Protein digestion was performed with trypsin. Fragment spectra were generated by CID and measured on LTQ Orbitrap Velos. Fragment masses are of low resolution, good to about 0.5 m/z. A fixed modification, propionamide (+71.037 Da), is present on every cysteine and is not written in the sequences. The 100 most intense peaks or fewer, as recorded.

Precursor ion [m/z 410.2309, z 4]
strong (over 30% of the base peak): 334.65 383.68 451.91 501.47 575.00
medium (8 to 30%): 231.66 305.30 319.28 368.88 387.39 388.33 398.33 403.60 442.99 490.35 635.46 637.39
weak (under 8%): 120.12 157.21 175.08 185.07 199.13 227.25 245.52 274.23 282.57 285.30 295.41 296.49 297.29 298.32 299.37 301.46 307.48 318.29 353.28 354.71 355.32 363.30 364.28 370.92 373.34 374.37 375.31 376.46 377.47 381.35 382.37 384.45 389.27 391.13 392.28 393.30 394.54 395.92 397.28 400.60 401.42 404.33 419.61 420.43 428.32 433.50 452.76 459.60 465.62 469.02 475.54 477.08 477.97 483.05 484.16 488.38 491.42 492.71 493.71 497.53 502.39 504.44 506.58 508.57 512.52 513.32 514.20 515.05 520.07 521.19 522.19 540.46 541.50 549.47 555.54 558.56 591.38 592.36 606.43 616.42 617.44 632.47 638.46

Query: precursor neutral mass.
Mass (neutral) 1636.894 Da, computed as (m/z − 1.00728) × 4.

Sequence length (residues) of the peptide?
It has 14 residues.

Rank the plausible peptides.
AHAPIFVEEEVIKR
Estimated confidence: 95%
Close rivals: -

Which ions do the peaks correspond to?
501.47: y8(2+)
451.91: y7(2+)
383.68: y9(3+)
334.65: y8(3+)
575.00: y9(2+)
490.35: b5
368.88: b7(2+)
319.28: b6(2+)
637.39: b6
387.39: y6(2+)
398.33: y3-H2O
442.99: y7-H2O(2+)
491.42: b5 13C
638.46: b6 13C
120.12: imm. F
175.08: y1

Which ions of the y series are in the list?
y1, y6, y7, y8 and y9.

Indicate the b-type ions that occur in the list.
b5, b6 and b7.

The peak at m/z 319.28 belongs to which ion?
m/z 319.28 is b6(2+): the first 6 residues (AHAPIF), charge 2+.

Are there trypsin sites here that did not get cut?
The enzyme failed to cut after K13, giving a count of 1.